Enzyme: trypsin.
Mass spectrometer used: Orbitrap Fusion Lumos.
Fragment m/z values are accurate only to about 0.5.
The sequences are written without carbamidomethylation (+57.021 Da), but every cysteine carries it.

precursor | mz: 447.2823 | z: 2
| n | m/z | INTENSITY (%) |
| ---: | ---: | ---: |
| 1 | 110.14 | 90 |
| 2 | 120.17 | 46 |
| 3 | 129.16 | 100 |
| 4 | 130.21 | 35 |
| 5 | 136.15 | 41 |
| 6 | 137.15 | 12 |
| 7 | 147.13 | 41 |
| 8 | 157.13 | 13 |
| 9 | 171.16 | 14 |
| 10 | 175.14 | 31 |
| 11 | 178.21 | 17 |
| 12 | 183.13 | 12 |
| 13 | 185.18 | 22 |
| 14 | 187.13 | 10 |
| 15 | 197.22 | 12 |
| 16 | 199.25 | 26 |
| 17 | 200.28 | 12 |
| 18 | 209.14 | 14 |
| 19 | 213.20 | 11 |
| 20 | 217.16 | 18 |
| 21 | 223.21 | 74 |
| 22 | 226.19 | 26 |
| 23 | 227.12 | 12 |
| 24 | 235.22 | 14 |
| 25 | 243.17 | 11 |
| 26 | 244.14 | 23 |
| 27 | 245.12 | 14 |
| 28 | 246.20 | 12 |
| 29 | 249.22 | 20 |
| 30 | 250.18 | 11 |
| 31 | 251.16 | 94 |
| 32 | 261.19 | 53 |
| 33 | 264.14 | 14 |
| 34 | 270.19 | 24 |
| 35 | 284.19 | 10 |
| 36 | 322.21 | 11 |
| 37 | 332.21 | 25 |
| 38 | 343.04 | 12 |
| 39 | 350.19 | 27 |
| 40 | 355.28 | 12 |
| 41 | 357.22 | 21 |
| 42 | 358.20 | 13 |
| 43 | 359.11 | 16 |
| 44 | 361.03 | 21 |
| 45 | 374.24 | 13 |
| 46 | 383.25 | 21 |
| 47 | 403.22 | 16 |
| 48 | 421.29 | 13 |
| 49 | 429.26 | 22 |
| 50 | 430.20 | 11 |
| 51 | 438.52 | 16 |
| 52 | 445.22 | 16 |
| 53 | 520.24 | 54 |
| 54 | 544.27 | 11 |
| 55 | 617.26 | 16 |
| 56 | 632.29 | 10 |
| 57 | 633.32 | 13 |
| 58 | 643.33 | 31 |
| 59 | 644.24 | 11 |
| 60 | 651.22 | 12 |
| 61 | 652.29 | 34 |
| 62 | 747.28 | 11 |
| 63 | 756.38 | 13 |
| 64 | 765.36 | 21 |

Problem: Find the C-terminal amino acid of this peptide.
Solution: Lysine, written K.

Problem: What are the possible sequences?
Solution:
1) HLVVAINK, probability 99%

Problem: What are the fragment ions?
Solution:
ion	m/z
y1-H2O	129.16
b2	251.16
a2 or y4(2+)	223.21
b5	520.24
y2	261.19
y1	147.13
y6	643.33
b3	350.19
b3-H2O	332.21
y2-NH3	244.14
y3-NH3	357.22
y4	445.22
p-H2O(2+)	438.52
y3	374.24
b6	633.32
y7	756.38
y5	544.27
y6+i	644.24
a3	322.21
y2-H2O	243.17

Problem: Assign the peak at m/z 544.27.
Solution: The peak at m/z 544.27 is assigned to y5, which represents the last 5 residues (VAINK), charge 1+.

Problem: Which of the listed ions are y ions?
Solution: y1, y2, y3, y4, y5, y6 and y7.

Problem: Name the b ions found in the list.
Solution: b2, b3, b5 and b6.